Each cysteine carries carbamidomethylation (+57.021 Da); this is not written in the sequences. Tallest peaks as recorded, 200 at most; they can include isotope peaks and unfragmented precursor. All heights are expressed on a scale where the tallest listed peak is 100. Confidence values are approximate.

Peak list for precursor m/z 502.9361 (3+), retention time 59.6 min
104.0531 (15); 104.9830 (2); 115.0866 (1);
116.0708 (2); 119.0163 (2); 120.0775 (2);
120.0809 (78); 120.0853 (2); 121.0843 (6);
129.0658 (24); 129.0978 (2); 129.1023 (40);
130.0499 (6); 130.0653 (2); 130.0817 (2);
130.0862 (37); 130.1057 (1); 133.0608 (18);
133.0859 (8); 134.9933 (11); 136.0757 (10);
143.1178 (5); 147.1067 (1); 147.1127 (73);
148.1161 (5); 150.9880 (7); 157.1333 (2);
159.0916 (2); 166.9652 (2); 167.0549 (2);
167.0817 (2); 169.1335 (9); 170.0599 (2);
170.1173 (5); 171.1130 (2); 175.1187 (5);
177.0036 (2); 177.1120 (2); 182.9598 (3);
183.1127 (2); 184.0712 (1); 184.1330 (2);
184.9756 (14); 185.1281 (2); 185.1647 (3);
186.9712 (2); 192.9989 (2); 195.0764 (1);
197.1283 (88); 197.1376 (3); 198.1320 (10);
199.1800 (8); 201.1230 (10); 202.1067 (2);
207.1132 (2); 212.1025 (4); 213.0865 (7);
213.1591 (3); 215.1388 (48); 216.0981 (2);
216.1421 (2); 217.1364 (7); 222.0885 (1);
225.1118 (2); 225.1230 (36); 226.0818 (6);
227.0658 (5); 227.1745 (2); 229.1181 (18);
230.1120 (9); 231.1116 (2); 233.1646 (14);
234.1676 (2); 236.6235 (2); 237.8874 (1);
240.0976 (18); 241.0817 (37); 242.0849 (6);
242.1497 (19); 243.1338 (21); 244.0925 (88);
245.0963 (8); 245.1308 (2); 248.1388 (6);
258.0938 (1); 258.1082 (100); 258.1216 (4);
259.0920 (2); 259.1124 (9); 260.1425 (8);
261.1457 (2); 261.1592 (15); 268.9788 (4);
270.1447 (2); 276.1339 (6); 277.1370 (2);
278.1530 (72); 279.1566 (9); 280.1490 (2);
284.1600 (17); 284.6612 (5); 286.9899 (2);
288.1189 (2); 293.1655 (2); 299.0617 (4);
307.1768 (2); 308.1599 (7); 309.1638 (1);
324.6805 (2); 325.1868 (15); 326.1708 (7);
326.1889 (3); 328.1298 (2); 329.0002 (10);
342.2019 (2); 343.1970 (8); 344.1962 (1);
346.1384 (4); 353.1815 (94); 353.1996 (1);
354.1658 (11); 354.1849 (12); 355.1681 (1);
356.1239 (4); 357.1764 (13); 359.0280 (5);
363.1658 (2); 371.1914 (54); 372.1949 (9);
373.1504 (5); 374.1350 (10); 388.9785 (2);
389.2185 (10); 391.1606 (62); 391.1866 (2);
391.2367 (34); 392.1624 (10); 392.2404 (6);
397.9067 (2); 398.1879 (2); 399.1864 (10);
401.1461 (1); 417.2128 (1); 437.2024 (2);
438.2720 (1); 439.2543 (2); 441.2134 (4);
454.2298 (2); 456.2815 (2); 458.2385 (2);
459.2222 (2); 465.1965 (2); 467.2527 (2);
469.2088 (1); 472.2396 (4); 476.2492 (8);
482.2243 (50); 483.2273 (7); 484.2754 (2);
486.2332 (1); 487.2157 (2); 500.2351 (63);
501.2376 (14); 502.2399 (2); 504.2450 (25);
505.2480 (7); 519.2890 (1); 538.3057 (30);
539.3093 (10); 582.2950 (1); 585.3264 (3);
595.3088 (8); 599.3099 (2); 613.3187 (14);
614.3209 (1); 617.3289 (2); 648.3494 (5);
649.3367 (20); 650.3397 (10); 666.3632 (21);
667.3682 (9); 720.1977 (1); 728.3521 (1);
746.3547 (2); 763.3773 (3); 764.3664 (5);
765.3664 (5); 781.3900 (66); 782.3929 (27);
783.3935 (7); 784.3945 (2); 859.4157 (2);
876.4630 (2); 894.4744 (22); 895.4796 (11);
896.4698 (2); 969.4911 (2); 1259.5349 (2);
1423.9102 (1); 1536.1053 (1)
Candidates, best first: {"EIQEIIDQFIMK": "confident, 99%"}
Modified residues: none
Molecular formula: C68H111N15O21S
Calculated monoisotopic mass: 1505.7800 Da
Error: +4.3 ppm
From protein: Formate acetyltransferase (pflB, C7G8N9)
Protein positions: 310-321
Stretches of unproven order: E1-I2
Ions assigned: 147.1127 (y1), 278.1530 (y2), 391.2367 (y3), 538.3057 (y4), 666.3632 (y5), 781.3900 (y6), 894.4744 (y7), 243.1338 (b2), 371.1914 (b3), 500.2351 (b4), 613.3187 (b5), 969.4911 (b8), 129.1023 (y1-H2O), 130.0862 (y1-NH3), 260.1425 (y2-H2O), 649.3367 (y5-NH3), 763.3773 (y6-H2O), 764.3664 (y6-NH3), 876.4630 (y7-H2O), 225.1230 (b2-H2O), 353.1815 (b3-H2O), 354.1658 (b3-NH3), 482.2243 (b4-H2O), 595.3088 (b5-H2O), 215.1388 (a2), 343.1970 (a3), 472.2396 (a4), 585.3264 (a5), 199.1800 (II-CO internal), 201.1230 (ID-CO internal), 216.0981 (DQ-CO internal), 217.1364 (IM-CO internal), 227.1745 (II internal), 229.1181 (ID internal), 230.1120 (QE-CO internal), 233.1646 (FI-CO internal), 240.0976 (QE-H2O internal), 242.1497 (IQ internal), 244.0925 (DQ internal), 245.1308 (IM internal), 248.1388 (QF-CO internal), 258.1082 (QE internal), 261.1592 (FI internal), 276.1339 (QF internal), 342.2019 (IID internal), 357.1764 (IDQ internal), 389.2185 (QFI internal), 391.1606 (DQF internal), 484.2754 (IQEI internal), 504.2450 (IDQF internal), 104.0531 (M immonium), 120.0809 (F immonium), 121.0843 (F immonium M+1), 148.1161 (y1 M+1), 216.1421 (a2 M+1), 234.1676 (FI-CO internal M+1), 245.0963 (DQ internal M+1), 259.1124 (QE internal M+1), 261.1457 (y2-H2O M+1), 277.1370 (QF internal M+1), 279.1566 (y2 M+1), 354.1849 (b3-H2O M+1), 355.1681 (b3-NH3 M+1), 372.1949 (b3 M+1), 392.1624 (DQF internal M+1), 392.2404 (y3 M+1), 483.2273 (b4-H2O M+1), 501.2376 (b4 M+1), 502.2399 (b4 M+2), 505.2480 (IDQF internal M+1), 539.3093 (y4 M+1), 614.3209 (b5 M+1), 650.3397 (y5-NH3 M+1), 667.3682 (y5 M+1), 765.3664 (y6-NH3 M+1), 782.3929 (y6 M+1), 783.3935 (y6 M+2), 784.3945 (y6 M+3), 895.4796 (y7 M+1)

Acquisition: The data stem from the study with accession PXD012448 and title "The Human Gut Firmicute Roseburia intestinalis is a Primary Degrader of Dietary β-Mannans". The sample derives from Roseburia intestinalis L1-82. Sample details: strain: L1-82; genome: PRJNA30005; medium: YCFA with 0.5% glucose; time: mid-exponential phase. Digest: trypsin. Acquisition: HCD on Q Exactive.